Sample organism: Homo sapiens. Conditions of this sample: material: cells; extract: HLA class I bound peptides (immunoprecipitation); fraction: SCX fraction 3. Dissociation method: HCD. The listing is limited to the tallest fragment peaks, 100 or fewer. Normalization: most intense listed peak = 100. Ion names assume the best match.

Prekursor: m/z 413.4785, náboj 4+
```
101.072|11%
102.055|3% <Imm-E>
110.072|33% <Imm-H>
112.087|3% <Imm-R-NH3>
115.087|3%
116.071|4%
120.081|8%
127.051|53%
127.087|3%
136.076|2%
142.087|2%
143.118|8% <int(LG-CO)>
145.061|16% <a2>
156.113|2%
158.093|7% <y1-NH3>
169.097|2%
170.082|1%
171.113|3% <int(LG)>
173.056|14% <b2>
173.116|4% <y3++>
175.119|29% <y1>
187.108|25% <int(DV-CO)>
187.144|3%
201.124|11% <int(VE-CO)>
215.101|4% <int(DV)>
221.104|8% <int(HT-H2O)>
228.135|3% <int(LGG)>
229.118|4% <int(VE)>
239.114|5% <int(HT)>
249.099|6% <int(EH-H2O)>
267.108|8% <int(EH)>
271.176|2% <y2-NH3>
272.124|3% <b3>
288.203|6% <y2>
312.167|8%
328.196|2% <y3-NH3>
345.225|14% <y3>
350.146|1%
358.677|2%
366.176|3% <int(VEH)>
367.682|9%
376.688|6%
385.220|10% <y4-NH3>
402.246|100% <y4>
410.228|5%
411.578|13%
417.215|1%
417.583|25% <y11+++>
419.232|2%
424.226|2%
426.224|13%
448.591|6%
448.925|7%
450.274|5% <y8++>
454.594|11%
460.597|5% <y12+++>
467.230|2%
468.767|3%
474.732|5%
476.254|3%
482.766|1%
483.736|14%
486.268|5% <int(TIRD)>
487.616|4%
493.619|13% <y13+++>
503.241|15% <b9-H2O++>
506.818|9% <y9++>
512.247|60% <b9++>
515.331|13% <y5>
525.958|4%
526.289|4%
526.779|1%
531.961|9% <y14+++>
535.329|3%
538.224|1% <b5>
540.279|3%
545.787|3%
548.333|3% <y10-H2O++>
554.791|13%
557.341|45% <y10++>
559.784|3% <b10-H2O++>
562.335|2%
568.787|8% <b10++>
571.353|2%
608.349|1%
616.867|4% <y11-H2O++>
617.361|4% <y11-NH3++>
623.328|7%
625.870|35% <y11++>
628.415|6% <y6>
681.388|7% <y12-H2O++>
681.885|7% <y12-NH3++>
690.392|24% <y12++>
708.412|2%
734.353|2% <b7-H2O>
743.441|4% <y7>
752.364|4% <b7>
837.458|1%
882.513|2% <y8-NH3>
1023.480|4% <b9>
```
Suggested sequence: GDVEHTIRDILGGIR
Confidence: firm, 99%
Bond coverage: 14 of 14
Species: Homo sapiens
Stretches of unproven order: none